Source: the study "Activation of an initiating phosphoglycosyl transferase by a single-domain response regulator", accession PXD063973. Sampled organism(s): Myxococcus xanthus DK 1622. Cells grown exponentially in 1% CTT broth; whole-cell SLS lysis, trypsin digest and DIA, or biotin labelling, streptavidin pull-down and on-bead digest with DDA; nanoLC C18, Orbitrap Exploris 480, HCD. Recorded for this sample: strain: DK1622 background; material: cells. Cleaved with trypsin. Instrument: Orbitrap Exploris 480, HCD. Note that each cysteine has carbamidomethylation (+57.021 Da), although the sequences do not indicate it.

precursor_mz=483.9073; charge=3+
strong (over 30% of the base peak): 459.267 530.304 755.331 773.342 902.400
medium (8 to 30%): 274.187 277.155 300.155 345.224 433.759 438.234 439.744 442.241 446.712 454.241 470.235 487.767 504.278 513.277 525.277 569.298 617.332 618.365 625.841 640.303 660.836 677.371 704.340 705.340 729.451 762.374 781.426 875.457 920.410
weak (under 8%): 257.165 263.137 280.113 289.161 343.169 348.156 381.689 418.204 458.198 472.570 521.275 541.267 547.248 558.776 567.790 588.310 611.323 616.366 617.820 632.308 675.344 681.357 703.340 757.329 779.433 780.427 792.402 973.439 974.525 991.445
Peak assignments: 274.19 [y2 +VR], 345.22 [y3 +A], 459.27 [y4 +N], 530.30 [y5 +A], 677.37 [y6 +F], 792.40 [y7 +D], 567.79 [y10(2+) +RAD], 660.84 [y12(2+) +SV], 773.34 [b7], 920.41 [b8 +F], 991.45 [b9 +A], 442.24 [y4-17], 513.28 [y5-17], 558.78 [y10-18(2+)], 454.24 [b4-18], 525.28 [b5-18], 640.30 [b6-18], 755.33 [b7-18], 902.40 [b8-18], 973.44 [b9-18], 458.20 [int RADD]
Call: ESVRADDFANAVR [0.99]
Modifications: none | Molecular formula: C60H96N20O22 | Calculated monoisotopic mass: 1448.7008 Da | Mass error: -0.5 ppm | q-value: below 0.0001 | Protein match: FHA domain/tetratricopeptide repeat protein (MXAN_2520, Q1D9D4) | Location: 348-360 | Species: Myxococcus xanthus | Order not shown by the fragments: S2-V3, R4-D6, V12-R13
Further peaks fit a co-eluting peptide: AQIYVLSKEEGGR (3+), giving 289.16 [y3], 418.20 [y4], 547.25 [y5], 675.34 [y6], 762.37 [y7], 875.46 [y8], 974.53 [y9]